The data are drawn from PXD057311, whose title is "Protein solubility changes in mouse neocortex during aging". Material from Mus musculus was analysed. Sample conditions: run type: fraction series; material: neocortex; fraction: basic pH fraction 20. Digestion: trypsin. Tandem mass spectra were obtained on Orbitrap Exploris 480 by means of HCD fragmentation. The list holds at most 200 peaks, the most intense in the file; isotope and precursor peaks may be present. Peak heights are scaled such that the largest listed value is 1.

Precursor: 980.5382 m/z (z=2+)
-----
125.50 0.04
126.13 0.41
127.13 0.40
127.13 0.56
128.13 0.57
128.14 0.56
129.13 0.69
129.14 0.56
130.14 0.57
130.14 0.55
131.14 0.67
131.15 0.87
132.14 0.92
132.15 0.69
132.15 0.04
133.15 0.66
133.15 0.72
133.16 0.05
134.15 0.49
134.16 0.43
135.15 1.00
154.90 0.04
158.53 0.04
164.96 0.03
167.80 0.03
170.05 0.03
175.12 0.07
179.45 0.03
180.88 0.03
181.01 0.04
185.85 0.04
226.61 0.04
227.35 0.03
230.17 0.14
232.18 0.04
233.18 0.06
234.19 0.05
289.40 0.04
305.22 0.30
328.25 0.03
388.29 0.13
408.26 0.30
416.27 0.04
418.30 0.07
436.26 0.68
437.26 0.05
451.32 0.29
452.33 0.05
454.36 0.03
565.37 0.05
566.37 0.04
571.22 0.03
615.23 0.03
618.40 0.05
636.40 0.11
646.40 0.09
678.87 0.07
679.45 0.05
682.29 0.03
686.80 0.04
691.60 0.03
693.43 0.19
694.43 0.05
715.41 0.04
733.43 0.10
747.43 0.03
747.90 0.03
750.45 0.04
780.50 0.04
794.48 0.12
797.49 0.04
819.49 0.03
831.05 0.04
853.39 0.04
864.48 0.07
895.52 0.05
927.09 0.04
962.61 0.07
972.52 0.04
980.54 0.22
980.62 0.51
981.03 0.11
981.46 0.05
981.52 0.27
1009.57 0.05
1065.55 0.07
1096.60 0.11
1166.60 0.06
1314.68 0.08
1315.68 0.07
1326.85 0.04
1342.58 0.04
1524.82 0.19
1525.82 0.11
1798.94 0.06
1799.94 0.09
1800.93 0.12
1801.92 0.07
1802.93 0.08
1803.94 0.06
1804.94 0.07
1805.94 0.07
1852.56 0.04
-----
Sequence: [TMTpro]-MPLSMSNTTGGQK[TMTpro] - almost certain, 99%
Mods: a TMTpro tag on the N-terminus and a TMTpro tag on K13; Chemical formula: C70[13C]14H144N18[15N]4O26S2; Precursor error: +10.4 ppm; Matched intensity: 80%; Bonds covered: 10 of 12; Measured neutral mass: 1959.062 Da
Fragment matches:
126.13	tag reporter
127.13	tag reporter
127.13	tag reporter
128.13	tag reporter
128.14	tag reporter
129.13	tag reporter
129.14	tag reporter
130.14	tag reporter
130.14	tag reporter
131.14	tag reporter
131.15	tag reporter
132.14	tag reporter
132.15	tag reporter
132.15	tag reporter
133.15	tag reporter
133.15	tag reporter
133.16	tag reporter
134.15	tag reporter
134.16	tag reporter
135.15	tag reporter
305.22	whole tag
408.26	a1
436.26	b1
437.26	b1+i
451.32	y1
452.33	y1+i
618.40	a3
636.40	y3
646.40	b3
693.43	y4
694.43	y4+i
715.41	b4-H2O
733.43	b4
794.48	y5
864.48	b5
895.52	y6
980.54	p²⁺
1009.57	y7
1065.55	b7
1096.60	y8
1166.60	b8
1314.68	y10
1315.68	y10+i
1524.82	y12
1525.82	y12+i